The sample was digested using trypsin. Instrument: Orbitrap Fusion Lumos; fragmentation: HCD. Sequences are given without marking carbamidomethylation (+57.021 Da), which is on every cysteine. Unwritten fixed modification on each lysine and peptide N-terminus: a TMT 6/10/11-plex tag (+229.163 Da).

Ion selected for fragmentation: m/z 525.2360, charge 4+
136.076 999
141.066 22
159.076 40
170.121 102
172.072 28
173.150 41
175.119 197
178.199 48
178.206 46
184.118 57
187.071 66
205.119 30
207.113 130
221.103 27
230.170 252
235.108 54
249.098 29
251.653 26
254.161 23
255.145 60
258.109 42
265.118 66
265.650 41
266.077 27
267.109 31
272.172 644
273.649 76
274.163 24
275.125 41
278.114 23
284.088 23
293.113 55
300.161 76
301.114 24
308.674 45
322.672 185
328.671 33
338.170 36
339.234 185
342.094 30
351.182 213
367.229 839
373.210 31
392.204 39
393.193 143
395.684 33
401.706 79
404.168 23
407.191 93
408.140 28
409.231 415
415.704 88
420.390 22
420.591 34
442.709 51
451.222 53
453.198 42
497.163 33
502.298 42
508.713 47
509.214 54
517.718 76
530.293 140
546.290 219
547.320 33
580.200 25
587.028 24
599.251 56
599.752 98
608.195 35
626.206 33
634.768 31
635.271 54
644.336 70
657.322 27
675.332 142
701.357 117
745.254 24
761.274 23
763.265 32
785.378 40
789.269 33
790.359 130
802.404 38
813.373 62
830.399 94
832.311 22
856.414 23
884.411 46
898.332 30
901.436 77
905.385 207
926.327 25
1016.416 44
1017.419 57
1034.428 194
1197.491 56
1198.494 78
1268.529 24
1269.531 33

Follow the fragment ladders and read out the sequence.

From precursor m/z 525.2360 and charge 4+, the neutral mass comes to 2096.915 Da.

y fragments, read from the C-terminus, starting with one water and one proton (19.018):
y1 175.119: +156.101 = R
y2 272.172: +97.053 = P
y3 409.231: +137.059 = H
y4 546.290: +137.059 = H
y5 675.332: +129.042 = E
y6 790.359: +115.027 = D
y7 905.385: +115.026 = D
y8 1034.428: +129.043 = E
y9 1197.491: +163.063 = Y
y10 1268.529: +71.038 = A
MH+ - last y ion: 829.39 = an unassigned stretch

Starting from a proton (1.007), the b series reads from the N-terminus:
b1 367.229: +366.222 = H with the terminal +229.16
b2 530.293: +163.064 = Y
b3 644.336: +114.043 = N
b4 701.357: +57.021 = G
b5 830.399: +129.042 = E
b6 901.436: +71.037 = A

matched_peptide = HYNGEAYEDDEHHPR; calculated_mass = 2096.914 Da.

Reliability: very strong
Matched peaks:
- imm(Y), 136.076
- int(GE-CO), 159.076
- int(NG), 172.072
- y1, 175.119
- b1++, 184.118
- int(GE), 187.071
- y3++, 205.119
- int(AY-CO), 207.113
- whole tag, 230.170
- int(AY), 235.108
- int(EH-H2O), 249.098
- y2-H2O, 254.161
- y2-NH3, 255.145
- int(GEA), 258.109
- int(YE-CO), 265.118
- b2++, 265.650
- int(EH), 267.109
- y2, 272.172
- y4++, 273.649
- int(HH), 275.125
- int(YN), 278.114
- int(YE), 293.113
- int(NGE), 301.114
- b3++, 322.672
- y5++, 338.170
- a1, 339.234
- b4++, 351.182
- b1, 367.229
- y3-NH3, 392.204
- y6++, 395.684
- int(EHH), 404.168
- b5-NH3++, 407.191
- int(YED), 408.140
- y3, 409.231
- b5++, 415.704
- b6-NH3++, 442.709
- b6++, 451.222
- y7++, 453.198
- int(DDEH), 497.163
- a2, 502.298
- y8-H2O++, 508.713
- y8-H2O++ iso1, 509.214
- y8++, 517.718
- b2, 530.293
- y4, 546.290
- y9++, 599.251
- y10++, 634.768
- b3, 644.336
- y5-H2O, 657.322
- y5, 675.332
- b4, 701.357
- y6, 790.359
- a5, 802.404
- b5-NH3, 813.373
- b5, 830.399
- b6-NH3, 884.411
- b6, 901.436
- y7, 905.385
- y8-H2O, 1016.416
- y8, 1034.428
- y9, 1197.491
- y9 iso1, 1198.494
- y10, 1268.529
- y10 iso1, 1269.531